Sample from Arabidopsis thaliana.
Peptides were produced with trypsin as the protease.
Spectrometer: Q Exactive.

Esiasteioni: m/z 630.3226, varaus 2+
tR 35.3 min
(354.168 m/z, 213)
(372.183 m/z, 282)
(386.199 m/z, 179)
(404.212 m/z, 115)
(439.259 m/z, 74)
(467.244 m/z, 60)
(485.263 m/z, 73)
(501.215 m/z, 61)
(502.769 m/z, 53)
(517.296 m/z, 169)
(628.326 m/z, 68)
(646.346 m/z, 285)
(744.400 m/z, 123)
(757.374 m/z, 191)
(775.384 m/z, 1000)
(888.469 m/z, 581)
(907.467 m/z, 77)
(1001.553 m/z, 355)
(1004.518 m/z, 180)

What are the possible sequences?
EELIEEIEQK (prob. 99%)

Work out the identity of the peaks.
775.38 (y6); 888.47 (y7); 1001.55 (y8); 646.35 (y5); 372.18 (b3); 354.17 (b3-H2O); 757.37 (y6-H2O); 386.20 (y3-H2O); 517.30 (y4); 404.21 (y3); 485.26 (b4); 628.33 (y5-H2O); 467.24 (b4-H2O)

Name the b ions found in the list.
b3 and b4.

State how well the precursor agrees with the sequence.
Computed m/z 630.3219, giving +1.1 ppm error.